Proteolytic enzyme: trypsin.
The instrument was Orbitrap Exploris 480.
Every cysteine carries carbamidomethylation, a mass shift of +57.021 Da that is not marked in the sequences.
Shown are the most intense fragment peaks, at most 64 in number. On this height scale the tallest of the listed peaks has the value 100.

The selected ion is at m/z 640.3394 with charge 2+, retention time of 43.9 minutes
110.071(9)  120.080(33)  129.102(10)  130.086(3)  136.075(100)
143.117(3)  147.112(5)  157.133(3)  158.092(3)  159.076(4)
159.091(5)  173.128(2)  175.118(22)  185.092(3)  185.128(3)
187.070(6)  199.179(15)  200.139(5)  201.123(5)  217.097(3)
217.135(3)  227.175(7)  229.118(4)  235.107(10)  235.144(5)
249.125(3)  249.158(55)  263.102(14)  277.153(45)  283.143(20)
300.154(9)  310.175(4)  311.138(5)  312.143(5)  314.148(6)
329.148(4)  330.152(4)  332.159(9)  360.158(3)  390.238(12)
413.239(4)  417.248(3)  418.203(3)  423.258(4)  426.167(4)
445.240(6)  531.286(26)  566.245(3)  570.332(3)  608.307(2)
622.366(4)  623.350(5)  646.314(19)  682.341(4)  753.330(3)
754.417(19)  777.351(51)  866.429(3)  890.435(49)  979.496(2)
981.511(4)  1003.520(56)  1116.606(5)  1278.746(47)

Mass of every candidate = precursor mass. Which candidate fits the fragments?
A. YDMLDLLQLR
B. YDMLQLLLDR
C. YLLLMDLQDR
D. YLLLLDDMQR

YLLLMDLQDR, choice C.

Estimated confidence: 99%
Fragment matches: y1 (175.118), y3 (418.203), y4 (531.286), y5 (646.314), y6 (777.351), y7 (890.435), y8 (1003.520), y9 (1116.606), b2 (277.153), b3 (390.238), y1-NH3 (158.092), a2 (249.158), int(LL-CO) (199.179), int(DL-CO) (201.123), int(LL) (227.175), int(DL) (229.118), int(LMD) (360.158), immonium Y (136.075)